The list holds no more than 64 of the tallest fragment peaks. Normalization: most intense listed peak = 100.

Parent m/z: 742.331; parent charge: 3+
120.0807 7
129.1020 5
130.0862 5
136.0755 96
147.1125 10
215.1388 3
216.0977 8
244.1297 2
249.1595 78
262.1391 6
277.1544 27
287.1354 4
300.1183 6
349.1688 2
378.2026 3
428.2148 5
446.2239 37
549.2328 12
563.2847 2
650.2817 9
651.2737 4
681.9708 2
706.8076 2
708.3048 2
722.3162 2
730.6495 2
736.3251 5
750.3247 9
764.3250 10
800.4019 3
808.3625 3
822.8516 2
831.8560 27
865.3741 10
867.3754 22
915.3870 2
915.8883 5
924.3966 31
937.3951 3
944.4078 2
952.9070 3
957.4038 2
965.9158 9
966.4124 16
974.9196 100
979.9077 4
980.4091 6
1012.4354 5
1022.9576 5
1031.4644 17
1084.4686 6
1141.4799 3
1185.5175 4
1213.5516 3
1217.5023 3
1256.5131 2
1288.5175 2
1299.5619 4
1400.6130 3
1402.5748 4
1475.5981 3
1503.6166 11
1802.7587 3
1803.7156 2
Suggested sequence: YLTNAYSRDEFTNTCPSDK
Confidence: 0.99
Close rivals: nothing close
Molecular formula: C95H141N25O35S
Theoretical neutral mass: 2223.9743 Da
Explained intensity: 88%
Backbone bonds with an ion: 18 of 18
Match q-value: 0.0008
Measured neutral mass: 2223.971 Da
Peak annotations:
120.0807 immonium F
129.1020 y(1)-H2O
130.0862 y(1)-NH3
136.0755 immonium Y
147.1125 y(1)
215.1388 internal LT
216.0977 internal TN
244.1297 y(2)-H2O
249.1595 a(2)
262.1391 y(2)
277.1544 b(2)
287.1354 internal TNA
300.1183 internal PSD
349.1688 y(3)
378.2026 b(3)
428.2148 y(4)-H2O
446.2239 y(4)
549.2328 y(5)
563.2847 b(5)
650.2817 y(6)
706.8076 y(12)²⁺
736.3251 p-H2O³⁺
750.3247 y(13)²⁺
764.3250 y(7)
822.8516 y(14)-H2O²⁺
831.8560 y(14)²⁺
865.3741 y(8)
867.3754 y(15)²⁺
915.3870 y(16)-H2O²⁺
915.8883 y(16)-NH3²⁺
924.3966 y(16)²⁺
965.9158 y(17)-H2O²⁺
966.4124 y(17)-NH3²⁺
974.9196 y(17)²⁺
1012.4354 y(9)
1022.9576 y(18)-NH3²⁺
1031.4644 y(18)²⁺
1141.4799 y(10)
1213.5516 b(10)
1256.5131 y(11)

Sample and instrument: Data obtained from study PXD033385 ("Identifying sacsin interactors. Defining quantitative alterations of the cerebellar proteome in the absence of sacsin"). Species in the dataset: Homo sapiens and Mus musculus. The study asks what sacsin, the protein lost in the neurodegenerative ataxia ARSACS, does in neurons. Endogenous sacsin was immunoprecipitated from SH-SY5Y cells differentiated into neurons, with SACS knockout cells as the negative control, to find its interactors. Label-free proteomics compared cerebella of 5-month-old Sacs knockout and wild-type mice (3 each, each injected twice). The digest was prepared with trypsin. Ion dissociation was performed by HCD.